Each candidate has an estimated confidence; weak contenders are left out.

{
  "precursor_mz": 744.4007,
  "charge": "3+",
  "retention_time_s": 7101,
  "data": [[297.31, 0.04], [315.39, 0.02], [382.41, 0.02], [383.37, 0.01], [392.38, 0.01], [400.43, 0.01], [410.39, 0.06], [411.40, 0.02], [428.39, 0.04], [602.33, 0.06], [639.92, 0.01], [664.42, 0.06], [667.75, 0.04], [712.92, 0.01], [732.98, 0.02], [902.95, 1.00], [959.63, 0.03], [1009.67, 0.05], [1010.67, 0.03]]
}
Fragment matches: y15²⁺ at 902.95; y15³⁺ at 602.33; y17²⁺ +TI at 1009.67; b3 +VNT at 315.39; b4 +I at 428.39; b3-H2O at 297.31; b4-H2O at 410.39; b4-H2O isotope at 411.40
Potential peptides:
1. VNTIPGFDGVVK[+229.1629]DADEAVR - 60%
Observed mass: 2230.180 Da

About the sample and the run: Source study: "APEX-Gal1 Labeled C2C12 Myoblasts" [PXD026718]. The sample analysed here came from Mus musculus. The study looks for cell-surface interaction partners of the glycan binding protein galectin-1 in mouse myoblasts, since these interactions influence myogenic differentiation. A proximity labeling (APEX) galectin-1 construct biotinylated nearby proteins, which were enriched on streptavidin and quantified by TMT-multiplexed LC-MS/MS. The proteins underwent trypsin digestion. The spectra come from Orbitrap Fusion, and fragmentation was by CID. The fragment scans are low resolution (about ±0.5 m/z).